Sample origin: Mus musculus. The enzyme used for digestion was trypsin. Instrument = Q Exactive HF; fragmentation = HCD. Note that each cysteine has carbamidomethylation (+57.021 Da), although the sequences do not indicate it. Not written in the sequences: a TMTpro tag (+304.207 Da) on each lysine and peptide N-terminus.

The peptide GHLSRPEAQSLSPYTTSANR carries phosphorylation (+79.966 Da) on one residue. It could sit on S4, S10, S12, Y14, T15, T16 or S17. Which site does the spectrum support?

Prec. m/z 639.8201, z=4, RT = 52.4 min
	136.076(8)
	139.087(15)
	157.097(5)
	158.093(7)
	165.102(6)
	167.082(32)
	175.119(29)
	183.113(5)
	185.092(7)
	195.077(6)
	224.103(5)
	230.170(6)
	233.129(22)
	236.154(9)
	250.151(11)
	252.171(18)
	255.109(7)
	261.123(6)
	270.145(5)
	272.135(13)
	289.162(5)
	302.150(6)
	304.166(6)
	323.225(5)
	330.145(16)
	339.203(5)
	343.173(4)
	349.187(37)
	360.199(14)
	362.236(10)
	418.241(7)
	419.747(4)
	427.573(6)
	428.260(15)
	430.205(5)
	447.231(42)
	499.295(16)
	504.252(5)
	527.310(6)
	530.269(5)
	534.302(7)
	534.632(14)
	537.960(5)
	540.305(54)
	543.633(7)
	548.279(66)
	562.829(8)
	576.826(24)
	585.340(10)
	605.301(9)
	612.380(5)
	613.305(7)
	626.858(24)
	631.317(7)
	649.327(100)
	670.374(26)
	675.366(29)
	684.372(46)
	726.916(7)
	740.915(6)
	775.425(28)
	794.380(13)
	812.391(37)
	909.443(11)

The modification must be on S12, not on S10, to fit b10 2+ at 684.372 and b11 2+ at 740.915. Ion(s) y7 at 812.391 and y8 at 909.443: match for S12, no match for Y14. The ion evidence from y6 at 649.327, y7 at 812.391 and y8 at 909.443 matches a modified S12 and not a modification on T15. S12 is the site: GHLSRPEAQSLS[Phospho]PYTTSANR.

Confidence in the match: 95%
Annotated peaks: 136.076 immonium Y, 158.093 y1-NH3, 175.119 y1, 233.129 PY-CO internal, 250.151 b2 2+, 261.123 PY internal, 272.135 y2-NH3, 289.162 y2, 343.173 y3-NH3, 360.199 y3, 362.236 b1, 419.747 b5-NH3 2+, 427.573 b9 3+, 428.260 b5 2+, 430.205 y4-NH3, 447.231 y4, 499.295 b2, 530.269 y5-H2O, 548.279 y5, 576.826 b8 2+, 612.380 b3, 631.317 y6-H2O, 649.327 y6, 675.366 b10-H2O 2+, 684.372 b10 2+, 740.915 b11 2+, 775.425 b12-H3PO4 2+, 794.380 y7-H2O, 812.391 y7, 909.443 y8